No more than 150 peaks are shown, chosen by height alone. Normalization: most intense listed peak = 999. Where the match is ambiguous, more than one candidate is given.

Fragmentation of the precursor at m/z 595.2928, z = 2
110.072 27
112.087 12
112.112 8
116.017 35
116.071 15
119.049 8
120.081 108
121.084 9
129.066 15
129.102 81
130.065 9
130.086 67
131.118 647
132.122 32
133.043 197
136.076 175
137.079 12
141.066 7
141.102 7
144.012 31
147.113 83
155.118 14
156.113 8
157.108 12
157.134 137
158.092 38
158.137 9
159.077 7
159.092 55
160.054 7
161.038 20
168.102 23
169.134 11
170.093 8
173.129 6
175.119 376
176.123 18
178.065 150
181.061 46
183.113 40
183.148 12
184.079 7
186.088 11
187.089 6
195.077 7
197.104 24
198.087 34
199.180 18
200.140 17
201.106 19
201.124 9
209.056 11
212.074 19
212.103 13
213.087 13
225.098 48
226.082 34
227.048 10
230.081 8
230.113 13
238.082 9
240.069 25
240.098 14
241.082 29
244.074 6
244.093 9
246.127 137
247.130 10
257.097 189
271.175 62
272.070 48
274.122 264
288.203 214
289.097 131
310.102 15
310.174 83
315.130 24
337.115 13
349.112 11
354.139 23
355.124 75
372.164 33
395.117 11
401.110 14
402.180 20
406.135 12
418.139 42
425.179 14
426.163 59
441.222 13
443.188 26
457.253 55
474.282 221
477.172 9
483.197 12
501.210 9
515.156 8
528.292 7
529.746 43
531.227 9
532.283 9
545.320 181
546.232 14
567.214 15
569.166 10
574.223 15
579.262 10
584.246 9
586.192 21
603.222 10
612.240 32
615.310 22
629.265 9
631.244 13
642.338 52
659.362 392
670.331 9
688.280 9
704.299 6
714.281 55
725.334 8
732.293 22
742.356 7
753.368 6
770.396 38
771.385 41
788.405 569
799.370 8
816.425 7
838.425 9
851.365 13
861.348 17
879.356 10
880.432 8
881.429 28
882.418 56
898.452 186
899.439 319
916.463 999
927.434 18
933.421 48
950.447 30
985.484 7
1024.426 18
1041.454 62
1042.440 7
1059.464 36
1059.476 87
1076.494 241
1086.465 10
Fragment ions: {"175.119": "y1", "288.203": "y2", "474.282": "y3", "545.320": "y4", "659.362": "y5", "788.405": "y6", "916.463": "y7", "1076.494": "y8", "274.122": "b2", "402.180": "b3", "531.227": "b4", "157.108": "y1-H2O", "158.092": "y1-NH3", "271.175": "y2-NH3", "457.253": "y3-NH3", "528.292": "y4-NH3", "642.338": "y5-NH3", "770.396": "y6-H2O", "771.385": "y6-NH3", "898.452": "y7-H2O", "899.439": "y7-NH3", "1059.464": "y8-NH3", "529.746": "y8-H2O(2+)", "246.127": "a2", "186.088": "NA internal", "226.082": "EN-H2O internal", "244.093": "EN internal", "289.097": "C(cam)Q internal", "315.130": "ENA internal", "372.164": "NAW internal", "418.139": "C(cam)QE internal", "443.188": "QENA internal", "501.210": "ENAW internal", "112.087": "Imm-R-NH3", "133.043": "Imm-C(cam)", "159.092": "Imm-W", "176.123": "y1 M+1", "247.130": "a2 M+1"}
Sequence: LC(cam)QENAWLR
Certainty: 99%
Other candidates: nothing close
Mods: carbamidomethylation on C2
Chemical formula: C51H80N16O15S
Theoretical neutral mass: 1188.5710 Da
Explained intensity: 59%
Backbone bonds with an ion: 8 of 8
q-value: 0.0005
Observed mass: 1188.571 Da
Stretches of unproven order: none

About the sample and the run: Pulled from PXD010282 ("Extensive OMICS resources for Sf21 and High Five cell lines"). The study's record names Spodoptera frugiperda and Trichoplusia ni. Experimental condition: strain: Sf21; material: cells; extract: tryptic peptides, high pH reversed-phase prefractionated; method: MaxQuant Andromeda peak list, HCD FTMS. For digestion, trypsin was used. Multiply charged fragments may be listed at their singly charged m/z, since the data were charge-deconvoluted.